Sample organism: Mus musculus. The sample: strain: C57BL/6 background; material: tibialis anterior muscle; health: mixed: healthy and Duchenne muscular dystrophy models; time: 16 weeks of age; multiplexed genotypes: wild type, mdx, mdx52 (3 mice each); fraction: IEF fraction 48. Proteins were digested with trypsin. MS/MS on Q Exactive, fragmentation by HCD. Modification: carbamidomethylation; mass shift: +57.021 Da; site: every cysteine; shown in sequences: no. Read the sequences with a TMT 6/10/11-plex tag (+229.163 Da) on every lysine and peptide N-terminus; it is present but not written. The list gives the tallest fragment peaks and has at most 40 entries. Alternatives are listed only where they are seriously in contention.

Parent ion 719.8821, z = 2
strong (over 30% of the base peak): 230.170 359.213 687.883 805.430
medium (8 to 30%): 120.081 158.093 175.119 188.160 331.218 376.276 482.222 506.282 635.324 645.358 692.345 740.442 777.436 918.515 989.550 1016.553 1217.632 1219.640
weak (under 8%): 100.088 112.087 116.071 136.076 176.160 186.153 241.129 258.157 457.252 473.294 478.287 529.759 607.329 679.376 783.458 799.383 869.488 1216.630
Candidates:
#1 EFEGLLAQM(ox)R: 0.99
Mods: oxidation on M9 | Chemical formula: C60[13C]4H104N15[15N]O19S | Calculated mass: 1437.7489 Da | Precursor mass error: +0.5 ppm | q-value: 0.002 | Taxon: Mus musculus | Neutral mass: 1437.750 Da | Residues the ladder does not order: Q8-M9
Matched peaks: 175.119 y_1+, 359.213 b_1+, 506.282 b_2+, 635.324 b_3+, 692.345 b_4+, 805.430 b_5+, 918.515 b_6+, 989.550 b_7+, 158.093 y_1-NH3+, 258.157 y_2-CH4SO+, 457.252 y_4-CH4SO+, 740.442 y_7-CH4SO+, 869.488 y_8-CH4SO+, 1016.553 y_9-CH4SO+, 331.218 a_1+, 478.287 a_2+, 607.329 a_3+, 777.436 a_5+, 687.883 prec-CH4SO++, 112.087 Imm-R-NH3, 120.081 Imm-F, 230.170 whole tag